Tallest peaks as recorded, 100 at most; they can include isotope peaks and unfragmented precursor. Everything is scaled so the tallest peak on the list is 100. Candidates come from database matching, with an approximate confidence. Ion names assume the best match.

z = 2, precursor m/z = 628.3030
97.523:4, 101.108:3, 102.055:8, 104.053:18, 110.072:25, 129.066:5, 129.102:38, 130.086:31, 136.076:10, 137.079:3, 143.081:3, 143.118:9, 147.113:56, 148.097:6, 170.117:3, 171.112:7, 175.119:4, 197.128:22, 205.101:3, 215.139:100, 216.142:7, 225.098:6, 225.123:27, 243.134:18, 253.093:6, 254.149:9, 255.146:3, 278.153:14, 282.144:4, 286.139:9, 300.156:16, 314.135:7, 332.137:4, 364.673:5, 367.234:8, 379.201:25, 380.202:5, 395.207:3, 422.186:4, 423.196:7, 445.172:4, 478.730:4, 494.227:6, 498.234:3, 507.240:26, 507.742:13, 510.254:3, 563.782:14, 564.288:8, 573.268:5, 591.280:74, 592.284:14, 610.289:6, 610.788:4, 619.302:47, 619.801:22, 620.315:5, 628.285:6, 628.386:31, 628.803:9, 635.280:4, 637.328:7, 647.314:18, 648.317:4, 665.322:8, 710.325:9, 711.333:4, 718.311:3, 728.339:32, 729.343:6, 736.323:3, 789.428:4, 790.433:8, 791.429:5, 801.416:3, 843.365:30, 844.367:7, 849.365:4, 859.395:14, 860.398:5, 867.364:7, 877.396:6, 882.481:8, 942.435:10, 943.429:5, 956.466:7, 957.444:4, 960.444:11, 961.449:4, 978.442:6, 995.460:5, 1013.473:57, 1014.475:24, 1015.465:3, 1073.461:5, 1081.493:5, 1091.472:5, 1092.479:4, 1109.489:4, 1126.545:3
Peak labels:
147.113,y1 +K
278.153,y2 +M
379.201,y3 +T
494.227,y4 +D
591.280,y5 +P
728.339,y6 +H
364.673,y6^2
843.365,y7 +D
422.186,y7^2
478.730,y8^2 +L
1013.473,y9 +G
507.240,y9^2
1126.545,y10 +L
563.782,y10^2
243.134,b2 +EL
300.156,b3 +G
665.322,b6 +LDH
877.396,b8 +PD
978.442,b9 +T
1109.489,b10 +M
129.102,y1-H2O
130.086,y1-NH3
573.268,y5-H2O
710.325,y6-H2O
995.460,y9-H2O
498.234,y9-H2O^2
225.123,b2-H2O
282.144,b3-H2O
510.254,b5-H2O
647.314,b6-H2O
859.395,b8-H2O
960.444,b9-H2O
1091.472,b10-H2O
102.055,a1
215.139,a2
637.328,a6
1081.493,a10
619.302,precursor-H2O^2
143.118,int. LG-CO
171.112,int. LG
225.098,int. DH-CO
253.093,int. DH
286.139,int. GLD
314.135,int. PDT
423.196,int. GLDH
445.172,int. PDTM
101.108,imm(K)
104.053,imm(M)
110.072,imm(H)
216.142,a2 13C
380.202,y3 13C
507.742,y9^2 13C
564.288,y10^2 13C
592.284,y5 13C
619.801,precursor-H2O^2 13C
648.317,b6-H2O 13C
711.333,y6-H2O 13C
729.343,y6 13C
844.367,y7 13C
860.398,b8-H2O 13C
961.449,b9-H2O 13C
1014.475,y9 13C
1092.479,b10-H2O 13C
Peptide call: ELGLDHPDTMK
Estimated probability: 99%
Mods: none | Formula: C53H86N14O19S | Bonds covered: 10 of 10 | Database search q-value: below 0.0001 | Measured neutral mass: 1254.591 Da

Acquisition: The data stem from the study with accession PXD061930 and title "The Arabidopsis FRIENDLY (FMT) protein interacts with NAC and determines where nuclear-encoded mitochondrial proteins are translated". This one is from Arabidopsis thaliana. The study asks which proteins are near the Arabidopsis FRIENDLY (FMT) protein during translation, using TurboID proximity labelling. Seedlings expressing Turbo-FMT or the Turbo-YFP control were labelled with biotin, with or without prior cycloheximide to block translation. Biotinylated proteins were purified and identified by LC-MS/MS. Sample conditions: material: seedlings; time: 8 days growth, 6 h biotin labelling; medium: liquid medium; extract: streptavidin-purified biotinylated proteins, on-bead trypsin digest. Digestion enzyme: trypsin. The peptides were measured on Q Exactive Plus.